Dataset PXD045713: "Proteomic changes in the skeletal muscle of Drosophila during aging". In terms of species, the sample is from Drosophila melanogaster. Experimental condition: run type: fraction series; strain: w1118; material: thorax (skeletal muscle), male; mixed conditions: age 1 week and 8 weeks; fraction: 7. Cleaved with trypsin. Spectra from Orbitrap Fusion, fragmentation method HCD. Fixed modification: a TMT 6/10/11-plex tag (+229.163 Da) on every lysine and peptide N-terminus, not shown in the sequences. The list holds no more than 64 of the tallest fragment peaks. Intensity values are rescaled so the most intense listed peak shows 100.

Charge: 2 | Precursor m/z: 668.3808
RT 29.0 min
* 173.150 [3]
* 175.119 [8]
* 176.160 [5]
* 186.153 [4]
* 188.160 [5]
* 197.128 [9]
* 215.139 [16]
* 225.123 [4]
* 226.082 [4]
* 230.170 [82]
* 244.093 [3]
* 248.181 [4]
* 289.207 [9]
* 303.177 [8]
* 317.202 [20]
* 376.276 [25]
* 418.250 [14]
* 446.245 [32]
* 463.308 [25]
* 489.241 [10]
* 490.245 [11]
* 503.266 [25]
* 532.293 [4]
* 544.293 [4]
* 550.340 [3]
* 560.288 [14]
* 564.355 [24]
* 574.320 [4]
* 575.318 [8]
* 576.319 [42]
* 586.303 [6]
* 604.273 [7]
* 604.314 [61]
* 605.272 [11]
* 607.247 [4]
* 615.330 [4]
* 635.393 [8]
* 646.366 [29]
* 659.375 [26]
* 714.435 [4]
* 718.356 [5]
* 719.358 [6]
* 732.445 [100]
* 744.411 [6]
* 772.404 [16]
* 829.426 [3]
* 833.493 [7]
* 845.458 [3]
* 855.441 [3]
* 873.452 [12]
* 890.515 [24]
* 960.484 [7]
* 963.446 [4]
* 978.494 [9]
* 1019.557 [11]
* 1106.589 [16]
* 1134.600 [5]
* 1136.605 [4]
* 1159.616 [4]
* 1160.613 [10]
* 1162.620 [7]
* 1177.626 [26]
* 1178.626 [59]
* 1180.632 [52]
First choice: SEGTPATSK (confident)
Mods: only the fixed ones; Formula: C51[13C]8H100N12[15N]2O20; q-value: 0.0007; Source protein: Holocarboxylase synthetase, isoform C (Hcs, A0A0B4LGM5); Protein positions: 343-351; Neutral mass: 1334.747 Da
Annotation: 376.276 -> y1, 463.308 -> y2, 564.355 -> y3, 635.393 -> y4, 732.445 -> y5, 833.493 -> y6, 890.515 -> y7, 1019.557 -> y8, 317.202 -> b1, 446.245 -> b2, 503.266 -> b3, 604.314 -> b4, 772.404 -> b6, 873.452 -> b7, 960.484 -> b8, 714.435 -> y5-H2O, 586.303 -> b4-H2O, 855.441 -> b7-H2O, 289.207 -> a1, 418.250 -> a2, 576.319 -> a4, 744.411 -> a6, 845.458 -> a7, 659.375 -> p-H2O²⁺, 230.170 -> intact tag